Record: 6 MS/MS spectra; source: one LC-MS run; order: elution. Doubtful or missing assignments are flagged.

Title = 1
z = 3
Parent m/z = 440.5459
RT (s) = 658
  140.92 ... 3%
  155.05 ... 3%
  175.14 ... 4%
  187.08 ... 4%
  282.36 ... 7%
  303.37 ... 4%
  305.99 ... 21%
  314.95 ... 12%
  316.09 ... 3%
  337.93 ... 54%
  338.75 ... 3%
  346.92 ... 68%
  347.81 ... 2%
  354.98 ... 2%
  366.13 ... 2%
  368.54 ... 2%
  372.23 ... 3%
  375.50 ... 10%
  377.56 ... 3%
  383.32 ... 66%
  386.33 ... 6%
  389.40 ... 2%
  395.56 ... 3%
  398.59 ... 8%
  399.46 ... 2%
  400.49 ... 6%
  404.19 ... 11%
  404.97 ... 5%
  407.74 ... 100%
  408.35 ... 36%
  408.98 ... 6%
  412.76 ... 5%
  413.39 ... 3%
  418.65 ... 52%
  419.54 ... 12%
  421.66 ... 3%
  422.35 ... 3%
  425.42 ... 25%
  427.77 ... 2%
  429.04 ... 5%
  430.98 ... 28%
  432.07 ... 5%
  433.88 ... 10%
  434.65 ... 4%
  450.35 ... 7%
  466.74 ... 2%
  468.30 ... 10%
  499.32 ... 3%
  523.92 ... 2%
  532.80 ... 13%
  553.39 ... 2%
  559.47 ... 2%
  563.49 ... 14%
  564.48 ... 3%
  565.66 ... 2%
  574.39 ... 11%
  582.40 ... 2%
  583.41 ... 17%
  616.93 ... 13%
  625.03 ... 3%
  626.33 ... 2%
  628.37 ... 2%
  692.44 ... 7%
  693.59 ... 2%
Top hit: GPTEAD[Carbamidomethyl]ELM[Oxidation]KR
How sure: very weak, 30%
Alternative assignments: GPTE[Carbamidomethyl]ADELM[Oxidation]KR [very weak, 30%]
Observed mass: 1318.616 Da
Identified fragments (first sequence): 155.05 [b2], 175.14 [y1], 303.37 [y2], 305.99 [b6-18^2], 314.95 [b6^2], 337.93 [y5-18^2], 346.92 [y5^2], 450.35 [y3], 468.30 [y7^2], 532.80 [y8^2], 563.49 [y4], 564.48 [y4 isotope], 574.39 [y9-18^2], 583.41 [y9^2], 628.37 [b6], 692.44 [y5], 693.59 [y5 isotope]

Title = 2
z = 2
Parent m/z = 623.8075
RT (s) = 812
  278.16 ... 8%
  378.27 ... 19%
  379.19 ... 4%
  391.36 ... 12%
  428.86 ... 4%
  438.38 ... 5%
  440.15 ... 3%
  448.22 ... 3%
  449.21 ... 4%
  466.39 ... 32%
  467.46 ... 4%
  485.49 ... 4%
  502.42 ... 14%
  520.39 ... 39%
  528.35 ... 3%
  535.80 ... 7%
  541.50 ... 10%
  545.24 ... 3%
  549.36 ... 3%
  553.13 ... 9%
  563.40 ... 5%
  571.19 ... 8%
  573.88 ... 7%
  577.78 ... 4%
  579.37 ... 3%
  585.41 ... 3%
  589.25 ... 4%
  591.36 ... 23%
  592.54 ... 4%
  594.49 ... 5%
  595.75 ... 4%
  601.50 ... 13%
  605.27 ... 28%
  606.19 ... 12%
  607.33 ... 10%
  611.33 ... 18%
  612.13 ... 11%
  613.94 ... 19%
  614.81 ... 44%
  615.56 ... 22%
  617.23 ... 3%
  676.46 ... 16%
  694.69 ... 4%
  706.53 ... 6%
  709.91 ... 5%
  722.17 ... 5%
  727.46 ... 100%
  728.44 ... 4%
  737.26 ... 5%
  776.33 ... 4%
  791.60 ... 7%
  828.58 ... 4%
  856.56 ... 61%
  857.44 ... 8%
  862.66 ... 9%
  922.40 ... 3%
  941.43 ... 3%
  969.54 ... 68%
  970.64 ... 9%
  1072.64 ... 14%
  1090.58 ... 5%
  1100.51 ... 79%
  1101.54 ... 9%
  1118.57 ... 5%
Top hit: RGPTEADELMK
How sure: very strong, 99%
Precursor mass error: -1.5 ppm; Cleavages seen: 6 of 10; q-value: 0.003; From protein: Glucose-6-phosphate 1-dehydrogenase (G6PD, P11413); Location: 487-497; Taxon: Homo sapiens; Observed mass: 1245.600 Da; Order not fixed by the main ion series: G2-E5, A6-D7
Identified fragments: 278.16 [y2], 391.36 [y3], 502.42 [y4-18], 520.39 [y4], 541.50 [b5], 594.49 [b6-18], 614.81 [parent-18^2], 706.53 [y6], 727.46 [b7], 728.44 [b7 isotope], 856.56 [b8], 857.44 [b8 isotope], 969.54 [b9], 970.64 [b9 isotope], 1072.64 [y10-18 or a10], 1090.58 [y10], 1100.51 [b10], 1101.54 [b10 isotope]

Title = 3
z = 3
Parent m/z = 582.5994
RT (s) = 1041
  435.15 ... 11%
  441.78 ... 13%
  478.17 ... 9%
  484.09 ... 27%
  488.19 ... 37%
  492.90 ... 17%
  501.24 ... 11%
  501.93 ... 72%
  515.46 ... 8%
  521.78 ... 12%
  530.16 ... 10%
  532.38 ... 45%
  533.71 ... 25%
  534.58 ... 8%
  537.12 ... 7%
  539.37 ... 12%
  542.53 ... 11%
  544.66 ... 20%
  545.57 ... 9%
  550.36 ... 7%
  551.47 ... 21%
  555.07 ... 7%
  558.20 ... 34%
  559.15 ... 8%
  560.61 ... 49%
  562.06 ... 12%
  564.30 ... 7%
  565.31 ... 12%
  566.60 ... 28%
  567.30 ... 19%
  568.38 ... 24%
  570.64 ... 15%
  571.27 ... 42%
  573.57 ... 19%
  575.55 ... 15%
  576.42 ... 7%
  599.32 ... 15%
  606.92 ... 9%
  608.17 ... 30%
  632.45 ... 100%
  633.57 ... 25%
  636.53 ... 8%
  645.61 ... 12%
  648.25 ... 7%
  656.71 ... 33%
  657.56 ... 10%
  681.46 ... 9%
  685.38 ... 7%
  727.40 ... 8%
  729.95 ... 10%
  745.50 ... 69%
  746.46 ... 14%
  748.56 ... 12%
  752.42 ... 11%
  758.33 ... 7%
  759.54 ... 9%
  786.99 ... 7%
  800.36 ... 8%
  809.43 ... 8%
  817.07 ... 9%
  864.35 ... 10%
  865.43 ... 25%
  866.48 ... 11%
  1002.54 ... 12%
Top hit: no reliable match
Observed mass: 1744.776 Da

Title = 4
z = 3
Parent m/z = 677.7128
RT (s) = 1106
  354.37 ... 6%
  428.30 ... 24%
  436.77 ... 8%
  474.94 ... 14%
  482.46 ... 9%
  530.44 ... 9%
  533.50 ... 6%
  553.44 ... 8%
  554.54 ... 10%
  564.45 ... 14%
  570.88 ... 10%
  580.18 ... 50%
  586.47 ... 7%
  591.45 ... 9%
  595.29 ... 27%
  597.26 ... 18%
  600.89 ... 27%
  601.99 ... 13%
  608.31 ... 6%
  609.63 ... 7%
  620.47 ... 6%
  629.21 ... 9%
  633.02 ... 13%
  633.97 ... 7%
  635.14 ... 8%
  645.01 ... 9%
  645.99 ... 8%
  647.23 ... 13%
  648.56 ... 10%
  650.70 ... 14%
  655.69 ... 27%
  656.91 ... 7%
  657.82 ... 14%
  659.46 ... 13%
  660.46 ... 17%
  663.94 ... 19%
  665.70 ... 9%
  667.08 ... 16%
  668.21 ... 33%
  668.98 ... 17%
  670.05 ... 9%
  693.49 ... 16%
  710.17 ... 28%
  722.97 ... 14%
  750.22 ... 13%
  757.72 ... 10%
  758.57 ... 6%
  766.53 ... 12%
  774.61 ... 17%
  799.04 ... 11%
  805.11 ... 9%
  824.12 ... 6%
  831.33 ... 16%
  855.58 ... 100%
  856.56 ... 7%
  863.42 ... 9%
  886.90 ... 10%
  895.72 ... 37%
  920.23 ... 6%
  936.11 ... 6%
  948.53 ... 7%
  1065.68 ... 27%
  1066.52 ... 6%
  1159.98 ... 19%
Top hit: QIELEKPKPIPYIYGSR
How sure: very strong, 99%
Precursor mass error: -1.7 ppm; Cleavages seen: 7 of 16; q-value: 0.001; From protein: Glucose-6-phosphate 1-dehydrogenase (G6PD, P11413); Location: 471-487; Taxon: Homo sapiens; Observed mass: 2030.117 Da; Order not fixed by the main ion series: Q1-I2, E5-K8, P9-I10, P11-Y12, Y14-R17
Identified fragments: 354.37 [b3-17], 428.30 [y7^2], 474.94 [b8-18^2], 482.46 [y4], 533.50 [y9^2], 580.18 [b10-18^2], 595.29 [y5], 710.17 [y12^2 or b12-18^2], 774.61 [y13^2], 831.33 [y14^2], 855.58 [y7], 856.56 [y7 isotope], 895.72 [y15^2], 920.23 [b16-18^2], 1065.68 [y9], 1066.52 [y9 isotope]

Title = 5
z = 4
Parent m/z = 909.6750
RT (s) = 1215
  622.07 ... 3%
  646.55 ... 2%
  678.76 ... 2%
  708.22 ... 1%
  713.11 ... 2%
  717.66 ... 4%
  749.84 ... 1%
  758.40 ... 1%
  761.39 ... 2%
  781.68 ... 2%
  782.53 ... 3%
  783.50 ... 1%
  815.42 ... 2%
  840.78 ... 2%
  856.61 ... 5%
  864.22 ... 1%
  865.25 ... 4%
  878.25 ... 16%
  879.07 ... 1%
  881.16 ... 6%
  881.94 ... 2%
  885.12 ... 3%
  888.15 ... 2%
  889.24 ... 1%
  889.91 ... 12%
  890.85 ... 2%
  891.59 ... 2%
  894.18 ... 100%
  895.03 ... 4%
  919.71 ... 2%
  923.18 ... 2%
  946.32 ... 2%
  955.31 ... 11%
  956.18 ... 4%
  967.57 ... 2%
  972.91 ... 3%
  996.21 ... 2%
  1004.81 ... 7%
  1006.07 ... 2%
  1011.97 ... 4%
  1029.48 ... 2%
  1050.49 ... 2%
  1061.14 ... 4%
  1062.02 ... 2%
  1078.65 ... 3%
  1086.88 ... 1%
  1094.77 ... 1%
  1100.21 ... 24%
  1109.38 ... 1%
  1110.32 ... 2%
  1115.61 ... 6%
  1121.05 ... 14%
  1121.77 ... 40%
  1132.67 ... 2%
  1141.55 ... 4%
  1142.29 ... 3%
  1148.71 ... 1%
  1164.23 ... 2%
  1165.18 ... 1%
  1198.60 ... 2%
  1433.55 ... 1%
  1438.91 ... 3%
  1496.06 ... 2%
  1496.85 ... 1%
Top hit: DVMQNHLLQM[Dioxidation]LC[Carbamidomethyl]LVAM[Oxidation]EKPASTNSDDVRDEK
How sure: weak, 55%
Alternative assignments: DVM[Dioxidation]QNHLLQMLC[Carbamidomethyl]LVAM[Oxidation]EKPASTNSDDVRDEK [very weak, 30%]
From protein: Glucose-6-phosphate 1-dehydrogenase (G6PD, P11413); Location: 258-288; Taxon: Homo sapiens; Observed mass: 3634.671 Da
Identified fragments (first sequence): 646.55 [y5], 761.39 [y6], 889.91 [y23-18^3], 955.31 [y17^2], 1061.14 [y19^2], 1121.05 [b29^3]

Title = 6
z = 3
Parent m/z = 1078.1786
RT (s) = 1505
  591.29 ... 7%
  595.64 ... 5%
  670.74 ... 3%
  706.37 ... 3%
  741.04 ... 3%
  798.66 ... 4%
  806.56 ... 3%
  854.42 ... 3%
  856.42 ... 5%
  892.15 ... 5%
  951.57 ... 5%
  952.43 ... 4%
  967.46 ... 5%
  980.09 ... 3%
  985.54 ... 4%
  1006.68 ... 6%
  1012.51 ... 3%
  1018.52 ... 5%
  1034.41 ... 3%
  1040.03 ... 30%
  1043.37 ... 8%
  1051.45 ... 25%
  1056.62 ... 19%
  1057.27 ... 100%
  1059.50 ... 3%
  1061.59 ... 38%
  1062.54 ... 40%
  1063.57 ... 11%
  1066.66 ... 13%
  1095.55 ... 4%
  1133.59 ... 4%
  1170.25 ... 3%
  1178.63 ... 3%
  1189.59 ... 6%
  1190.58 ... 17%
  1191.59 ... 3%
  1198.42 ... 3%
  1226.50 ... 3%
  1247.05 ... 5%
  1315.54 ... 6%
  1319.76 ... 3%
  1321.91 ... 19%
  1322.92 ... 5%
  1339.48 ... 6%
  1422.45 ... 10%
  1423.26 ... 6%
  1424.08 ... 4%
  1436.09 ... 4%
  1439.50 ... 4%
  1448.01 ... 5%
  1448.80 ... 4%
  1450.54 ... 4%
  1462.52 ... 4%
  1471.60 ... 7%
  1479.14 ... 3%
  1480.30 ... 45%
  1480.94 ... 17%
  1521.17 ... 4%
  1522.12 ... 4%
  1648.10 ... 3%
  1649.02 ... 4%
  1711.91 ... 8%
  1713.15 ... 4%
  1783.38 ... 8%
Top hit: DVM[Oxidation]QNHLLQMLC[Carbamidomethyl]LVAMEKPASTN[Deamidated]SDDVR
How sure: strong, 90%
Precursor mass error: +3.3 ppm; Cleavages seen: 15 of 27; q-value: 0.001; From protein: Glucose-6-phosphate 1-dehydrogenase (G6PD, P11413); Location: 258-285; Taxon: Homo sapiens; Observed mass: 3231.514 Da; Order not fixed by the main ion series: V2-L7, L11-V14, P19-A20, S21-T22, S24-D25, V27-R28
Identified fragments: 591.29 [y5], 706.37 [y6], 854.42 [b7], 856.42 [b14^2], 892.15 [b15^2], 967.46 [b8], 1040.03 [y27^3], 1062.54 [y10], 1063.57 [y10 isotope], 1095.55 [b9], 1133.59 [y20^2], 1170.25 [b20^2], 1190.58 [y11], 1191.59 [y11 isotope], 1226.50 [b10], 1319.76 [y12], 1321.91 [b23^2], 1422.45 [b25^2], 1480.30 [b26^2], 1711.91 [b14]

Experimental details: Sample species: Homo sapiens. Recorded for this sample: strain: HEK293T; material: Flag-immunopurified G6PD from cells; genotype: G6PD site-specific acetyl-lysine K89; extract: in-gel trypsin digest of G6PD band. Digested with trypsin. The peptide ions were fragmented by CID; the mass spectrometer was LTQ Orbitrap. Expect fragment mass errors of up to 0.5 m/z.